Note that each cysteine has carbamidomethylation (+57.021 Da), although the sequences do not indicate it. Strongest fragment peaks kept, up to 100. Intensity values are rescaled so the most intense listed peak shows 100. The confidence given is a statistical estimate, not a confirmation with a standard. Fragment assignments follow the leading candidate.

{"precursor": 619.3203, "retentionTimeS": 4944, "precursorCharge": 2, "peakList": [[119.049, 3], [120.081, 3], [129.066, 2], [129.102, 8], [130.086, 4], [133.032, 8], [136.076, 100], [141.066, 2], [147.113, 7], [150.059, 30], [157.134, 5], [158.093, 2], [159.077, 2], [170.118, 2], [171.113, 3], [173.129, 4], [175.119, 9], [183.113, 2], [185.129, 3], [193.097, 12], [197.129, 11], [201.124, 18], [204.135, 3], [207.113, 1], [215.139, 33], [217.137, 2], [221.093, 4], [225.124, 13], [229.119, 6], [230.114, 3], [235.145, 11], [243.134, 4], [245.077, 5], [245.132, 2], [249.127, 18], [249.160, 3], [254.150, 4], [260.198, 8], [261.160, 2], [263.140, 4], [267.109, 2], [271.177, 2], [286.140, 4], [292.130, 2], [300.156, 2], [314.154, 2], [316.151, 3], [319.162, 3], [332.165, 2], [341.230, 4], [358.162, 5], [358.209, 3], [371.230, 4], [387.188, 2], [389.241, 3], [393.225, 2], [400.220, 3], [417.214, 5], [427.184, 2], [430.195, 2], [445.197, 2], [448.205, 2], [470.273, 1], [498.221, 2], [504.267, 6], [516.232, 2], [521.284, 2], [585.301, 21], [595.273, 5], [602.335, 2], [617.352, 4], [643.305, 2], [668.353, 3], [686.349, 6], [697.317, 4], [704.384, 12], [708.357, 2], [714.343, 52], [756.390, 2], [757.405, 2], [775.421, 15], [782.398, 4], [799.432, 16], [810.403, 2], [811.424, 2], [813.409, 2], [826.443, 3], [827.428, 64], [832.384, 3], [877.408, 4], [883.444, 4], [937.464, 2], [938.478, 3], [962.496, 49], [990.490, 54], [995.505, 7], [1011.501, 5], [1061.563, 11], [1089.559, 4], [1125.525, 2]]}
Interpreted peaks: 129.102 y1-H2O, 130.086 y1-NH3, 136.076 Y immonium, 147.113 y1, 215.139 a2, 225.124 b2-H2O, 243.134 b2, 260.198 y2, 292.130 internal GYA, 300.156 b3, 316.151 internal SLD, 358.162 internal LDE, 371.230 y3-H2O, 387.188 internal ASLD, 389.241 y3, 445.197 internal SLDE, 504.267 y4, 617.352 y5, 704.384 y6, 757.405 y7-H2O, 775.421 y7, 938.478 y8, 995.505 y9
Ranking:
#1 ELGYASLDELK, almost certain, 99%
Calculated mass: 1236.6238 Da | Share of listed intensity explained: 31% | Neutral mass: 1236.626 Da

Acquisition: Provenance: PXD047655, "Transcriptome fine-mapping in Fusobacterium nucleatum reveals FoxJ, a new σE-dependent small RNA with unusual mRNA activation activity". The material is from Fusobacterium nucleatum subsp. nucleatum ATCC 23726. Experimental condition: strain: ATCC 23726; material: cells; genome: NZ_CP028109.1. The protease here was trypsin. The measurements used Orbitrap Fusion as the mass spectrometer and HCD for fragmentation.